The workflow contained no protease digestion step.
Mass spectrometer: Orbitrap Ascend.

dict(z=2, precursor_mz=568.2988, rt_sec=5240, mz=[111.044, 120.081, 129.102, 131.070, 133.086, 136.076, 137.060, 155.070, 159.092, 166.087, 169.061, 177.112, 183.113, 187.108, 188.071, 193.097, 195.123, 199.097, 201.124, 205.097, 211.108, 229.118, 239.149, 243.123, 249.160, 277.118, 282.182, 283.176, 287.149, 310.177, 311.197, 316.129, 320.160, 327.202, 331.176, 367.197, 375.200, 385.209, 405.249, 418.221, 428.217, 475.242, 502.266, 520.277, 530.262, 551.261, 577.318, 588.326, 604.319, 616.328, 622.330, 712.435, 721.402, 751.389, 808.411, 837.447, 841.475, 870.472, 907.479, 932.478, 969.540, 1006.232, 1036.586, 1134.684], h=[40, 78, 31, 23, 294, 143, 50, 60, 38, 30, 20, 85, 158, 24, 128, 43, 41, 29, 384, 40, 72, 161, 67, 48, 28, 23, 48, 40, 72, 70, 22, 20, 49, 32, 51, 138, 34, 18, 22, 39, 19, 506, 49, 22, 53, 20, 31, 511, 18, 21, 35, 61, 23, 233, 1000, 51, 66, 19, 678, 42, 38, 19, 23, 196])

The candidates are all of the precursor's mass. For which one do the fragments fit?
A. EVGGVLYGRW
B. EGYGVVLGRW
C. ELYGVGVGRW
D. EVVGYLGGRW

Choose D, EVVGYLGGRW.

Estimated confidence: 99%
Marked peaks:
ion	m/z
imm Y	136.076
imm W	159.092
a_2	201.124
y_1	205.097
b_2-H2O	211.108
b_2	229.118
b_3-H2O	310.177
internal VGY	320.160
b_4-H2O	367.197
b_4	385.209
y_3	418.221
y_4	475.242
b_5-H2O	530.262
y_5	588.326
y_6	751.389
y_7	808.411
y_8	907.479